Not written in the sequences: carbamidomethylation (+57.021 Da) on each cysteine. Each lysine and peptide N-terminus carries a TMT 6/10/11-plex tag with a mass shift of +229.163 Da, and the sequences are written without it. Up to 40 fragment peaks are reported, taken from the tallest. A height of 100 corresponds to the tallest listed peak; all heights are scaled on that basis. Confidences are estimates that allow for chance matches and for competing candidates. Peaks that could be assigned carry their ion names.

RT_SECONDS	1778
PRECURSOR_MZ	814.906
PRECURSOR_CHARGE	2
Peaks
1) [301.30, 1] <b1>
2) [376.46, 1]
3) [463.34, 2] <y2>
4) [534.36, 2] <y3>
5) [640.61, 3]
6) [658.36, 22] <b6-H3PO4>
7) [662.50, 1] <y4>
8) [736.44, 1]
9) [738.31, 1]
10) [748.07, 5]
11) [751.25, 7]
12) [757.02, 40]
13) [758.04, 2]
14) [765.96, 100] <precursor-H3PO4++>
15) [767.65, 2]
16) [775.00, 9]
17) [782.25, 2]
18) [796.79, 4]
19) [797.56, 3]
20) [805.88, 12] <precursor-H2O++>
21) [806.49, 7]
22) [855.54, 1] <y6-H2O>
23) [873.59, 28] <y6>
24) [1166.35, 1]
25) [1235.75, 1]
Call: ASGGSS[Phospho]PNQASK
P(correct): 0.70
Lower-ranked matches: ASGGS[Phospho]SPNQASK, probability 0.15; AS[Phospho]GGSSPNQASK, probability 0.10
Protein: Synapsin-3 (Syn3, Q8JZP2) | Position in protein: 489-500 | Neutral mass: 1627.797 Da

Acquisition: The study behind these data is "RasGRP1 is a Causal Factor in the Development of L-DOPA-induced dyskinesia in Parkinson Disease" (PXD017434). Derived from Mus musculus. Sample details: material: striatum; treatment: L-DOPA; extract: phosphopeptide enrichment (Fe-NTA). Digestion enzyme: trypsin. The instrument was Orbitrap Fusion, and the fragmentation method was CID. Fragment masses are of low resolution, good to about 0.5 m/z.